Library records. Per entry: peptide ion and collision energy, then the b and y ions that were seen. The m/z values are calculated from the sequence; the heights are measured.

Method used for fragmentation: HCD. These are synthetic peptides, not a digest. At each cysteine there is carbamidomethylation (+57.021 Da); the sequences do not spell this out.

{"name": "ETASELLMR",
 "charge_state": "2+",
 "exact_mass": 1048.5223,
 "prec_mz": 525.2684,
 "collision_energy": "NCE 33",
 "moz": [175.119, 231.098, 266.667, 302.135, 306.159, 374.705, 389.167, 419.243, 518.209, 532.328, 631.293, 661.370, 748.402, 819.439, 920.487],
 "ab": [31, 9, 1, 1, 38, 1, 1, 62, 1, 90, 1, 60, 100, 95, 9],
 "ion": ["y_1", "b_2", "y_4++", "b_3", "y_2", "y_6++", "b_4", "y_3", "b_5", "y_4", "b_6", "y_5", "y_6", "y_7", "y_8"]}

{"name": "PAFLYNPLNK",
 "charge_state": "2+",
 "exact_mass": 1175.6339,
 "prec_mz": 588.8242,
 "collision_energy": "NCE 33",
 "moz": [147.113, 169.097, 261.156, 316.166, 374.240, 429.250, 471.293, 585.336, 592.313, 706.356, 748.399, 803.409, 861.483, 916.493, 1008.551, 1079.588],
 "ab": [12, 98, 49, 62, 6, 16, 100, 27, 7, 21, 51, 3, 36, 1, 56, 39],
 "ion": ["y_1", "b_2", "y_2", "b_3", "y_3", "b_4", "y_4", "y_5", "b_5", "b_6", "y_6", "b_7", "y_7", "b_8", "y_8", "y_9"]}

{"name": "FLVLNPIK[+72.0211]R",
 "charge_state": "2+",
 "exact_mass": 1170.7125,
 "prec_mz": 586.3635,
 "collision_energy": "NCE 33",
 "moz": [175.119, 261.160, 293.190, 350.211, 360.228, 375.235, 473.312, 488.319, 585.372, 699.415, 812.499, 911.567, 1024.651],
 "ab": [18, 100, 5, 2, 29, 4, 2, 3, 89, 86, 96, 78, 7],
 "ion": ["y_1", "b_2", "y_4++", "y_5++", "b_3", "y_2", "b_4", "y_3", "y_4", "y_5", "y_6", "y_7", "y_8"]}

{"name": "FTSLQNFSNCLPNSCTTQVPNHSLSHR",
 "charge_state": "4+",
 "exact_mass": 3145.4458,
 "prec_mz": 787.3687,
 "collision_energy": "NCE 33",
 "moz": [175.119, 249.123, 312.178, 368.696, 399.210, 474.244, 512.294, 577.298, 599.326, 612.292, 688.855, 691.341, 736.385, 768.870, 812.386, 838.409, 850.428, 869.408, 917.934, 925.441, 947.481, 974.476, 991.452, 1039.484, 1046.549, 1174.608, 1199.515, 1275.655, 1376.703],
 "ab": [19, 10, 3, 2, 8, 11, 3, 5, 11, 19, 5, 5, 8, 7, 20, 4, 4, 14, 95, 4, 100, 4, 3, 2, 19, 5, 7, 9, 5],
 "ion": ["y_1", "b_2", "y_2", "y_6++", "y_3", "y_8++", "y_4", "b_5", "y_5", "y_16+++", "y_12++", "b_6", "y_6", "y_13++", "y_14++", "b_7", "y_7", "y_15++", "y_16++", "b_8", "y_8", "y_17++", "b_26+++", "b_9", "y_9", "y_10", "b_10", "y_11", "y_12"]}

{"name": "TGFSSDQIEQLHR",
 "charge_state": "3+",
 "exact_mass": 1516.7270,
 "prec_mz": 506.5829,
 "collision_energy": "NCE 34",
 "moz": [159.076, 175.119, 312.178, 425.262, 553.320, 606.802, 682.363, 795.447, 923.506, 1038.533, 1125.565],
 "ab": [51, 94, 40, 27, 39, 18, 100, 52, 19, 18, 15],
 "ion": ["b_2", "y_1", "y_2", "y_3", "y_4", "y_10++", "y_5", "y_6", "y_7", "y_8", "y_9"]}

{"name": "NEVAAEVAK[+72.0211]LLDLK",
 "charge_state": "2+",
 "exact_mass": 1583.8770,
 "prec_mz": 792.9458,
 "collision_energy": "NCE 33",
 "moz": [147.113, 244.093, 260.197, 343.161, 375.224, 414.198, 485.235, 488.308, 601.392, 614.278, 713.346, 784.384, 801.508, 872.545, 971.614, 984.500, 1100.656, 1171.693, 1242.730, 1341.799],
 "ab": [10, 100, 16, 72, 20, 18, 5, 16, 20, 6, 3, 2, 20, 35, 26, 2, 29, 41, 63, 20],
 "ion": ["y_1", "b_2", "y_2", "b_3", "y_3", "b_4", "b_5", "y_4", "y_5", "b_6", "b_7", "b_8", "y_6", "y_7", "y_8", "b_9", "y_9", "y_10", "y_11", "y_12"]}

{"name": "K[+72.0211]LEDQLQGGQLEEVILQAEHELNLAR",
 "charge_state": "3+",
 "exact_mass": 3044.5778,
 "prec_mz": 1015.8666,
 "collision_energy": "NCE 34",
 "moz": [175.119, 246.156, 314.207, 358.208, 359.240, 426.738, 443.250, 473.283, 491.259, 492.753, 521.264, 526.778, 558.277, 585.293, 586.367, 590.807, 641.836, 647.349, 686.336, 703.891, 715.410, 753.425, 799.420, 817.947, 852.469, 882.468, 927.478, 939.010, 981.511, 1031.550, 1052.548, 1060.061, 1169.580, 1180.607, 1282.664, 1293.691, 1406.775, 1505.844, 1634.886, 1763.929, 1877.013],
 "ab": [29, 11, 55, 3, 8, 3, 39, 14, 2, 2, 3, 2, 15, 2, 34, 4, 3, 8, 15, 7, 23, 5, 11, 3, 55, 3, 8, 3, 36, 3, 67, 10, 5, 67, 2, 100, 66, 24, 24, 20, 9],
 "ion": ["y_1", "y_2", "b_2", "y_6++", "y_3", "y_7++", "b_3", "y_4", "y_8++", "b_8++", "b_9++", "y_9++", "b_4", "b_10++", "y_5", "y_10++", "b_11++", "y_11++", "b_5", "y_12++", "y_6", "y_13++", "b_6", "y_14++", "y_7", "y_15++", "b_7", "y_16++", "y_8", "y_18++", "y_9", "y_19++", "b_10", "y_10", "b_11", "y_11", "y_12", "y_13", "y_14", "y_15", "y_16"]}

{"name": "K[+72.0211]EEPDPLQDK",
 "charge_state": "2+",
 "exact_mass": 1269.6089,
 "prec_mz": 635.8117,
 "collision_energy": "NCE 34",
 "moz": [147.113, 262.140, 330.166, 390.198, 459.209, 600.335, 715.362, 768.341, 812.415, 941.457, 1070.500],
 "ab": [100, 12, 58, 18, 31, 85, 7, 6, 46, 35, 14],
 "ion": ["y_1", "y_2", "b_2", "y_3", "b_3", "y_5", "y_6", "b_6", "y_7", "y_8", "y_9"]}